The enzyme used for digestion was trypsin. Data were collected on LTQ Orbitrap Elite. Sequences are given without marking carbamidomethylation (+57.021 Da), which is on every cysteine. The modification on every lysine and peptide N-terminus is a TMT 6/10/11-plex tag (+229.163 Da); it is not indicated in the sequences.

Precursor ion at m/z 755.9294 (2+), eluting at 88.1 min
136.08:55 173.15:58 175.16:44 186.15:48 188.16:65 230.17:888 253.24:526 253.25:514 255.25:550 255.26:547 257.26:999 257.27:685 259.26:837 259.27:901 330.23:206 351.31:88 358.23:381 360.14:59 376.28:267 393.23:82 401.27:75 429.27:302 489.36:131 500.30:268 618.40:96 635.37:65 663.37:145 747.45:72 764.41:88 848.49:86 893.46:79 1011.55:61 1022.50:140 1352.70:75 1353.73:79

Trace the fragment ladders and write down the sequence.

With m/z 755.9294 and charge 2+, the precursor has a neutral mass of 1509.844 Da.

y series, C-terminal end first, starting from the mass of water plus a proton (19.018):
y1 376.28: +357.26 = K(+229.16)
y2 489.36: +113.08 = L/I
y3 618.40: +129.04 = E
y4 747.45: +129.05 = E
y5 848.49: +101.04 = T
y6 1011.55: +163.06 = Y
What is left from the last y ion to MH+: 499.30 = a gap consistent with N + R, after taking off the terminal +229.16

b ladder as read from the N-terminus, with a proton (1.007) as the base:
b1 358.23: +357.22 = Q with the terminal +229.16
b2 429.27: +71.04 = A
b3 500.30: +71.03 = A
b4 663.37: +163.07 = Y
b5 764.41: +101.04 = T
b6 893.46: +129.05 = E
b7 1022.50: +129.04 = E
MH+ - H2O - last b ion: 470.34 = a gap consistent with K(+229.16) + L/I

Peptide matched to the spectrum: QAAYTEEIK, computed mass 1509.844 Da. Telling L from I takes more than these masses.

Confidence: 99%
Peak annotations: 136.08 = Y immonium; 230.17 = intact tag; 330.23 = a1; 358.23 = b1; 360.14 = int TEE; 376.28 = y1; 401.27 = a2; 429.27 = b2; 489.36 = y2; 500.30 = b3; 618.40 = y3; 635.37 = a4; 663.37 = b4; 747.45 = y4; 764.41 = b5; 848.49 = y5; 893.46 = b6; 1011.55 = y6; 1022.50 = b7